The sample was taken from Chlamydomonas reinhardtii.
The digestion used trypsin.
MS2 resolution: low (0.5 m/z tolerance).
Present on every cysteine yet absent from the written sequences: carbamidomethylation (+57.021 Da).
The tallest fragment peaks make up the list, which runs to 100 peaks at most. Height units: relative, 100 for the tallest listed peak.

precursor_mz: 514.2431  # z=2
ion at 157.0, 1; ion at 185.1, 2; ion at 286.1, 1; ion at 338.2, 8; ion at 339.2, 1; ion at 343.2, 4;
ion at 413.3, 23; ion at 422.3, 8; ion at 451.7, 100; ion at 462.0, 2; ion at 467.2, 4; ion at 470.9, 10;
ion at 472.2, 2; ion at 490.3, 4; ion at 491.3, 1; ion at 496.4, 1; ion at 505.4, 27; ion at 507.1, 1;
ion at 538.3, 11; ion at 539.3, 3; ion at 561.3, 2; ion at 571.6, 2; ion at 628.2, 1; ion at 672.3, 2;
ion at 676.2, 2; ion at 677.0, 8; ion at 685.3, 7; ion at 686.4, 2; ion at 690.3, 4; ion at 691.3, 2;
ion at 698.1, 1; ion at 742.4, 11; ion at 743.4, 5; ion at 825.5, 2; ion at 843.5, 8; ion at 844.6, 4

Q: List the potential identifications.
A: SPTGFAEYR (prob. 99%)

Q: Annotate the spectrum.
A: {"b2": 185.1, "b3": 286.1, "y2": 338.2, "b4": 343.2, "y7-H2O 2+": 413.3, "y7 2+": 422.3, "y3": 467.2, "y8 2+": 470.9, "b5-H2O": 472.2, "b5": 490.3, "b5 isotope": 491.3, "precursor-H2O 2+": 505.4, "y4": 538.3, "y4 isotope": 539.3, "b6": 561.3, "b7-H2O": 672.3, "y5": 685.3, "y5 isotope": 686.4, "b7": 690.3, "b7 isotope": 691.3, "y6": 742.4, "y6 isotope": 743.4, "y7": 843.5, "y7 isotope": 844.6}

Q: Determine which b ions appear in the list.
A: b2, b3, b4, b5, b6 and b7.

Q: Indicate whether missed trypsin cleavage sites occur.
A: Missed cleavages: none.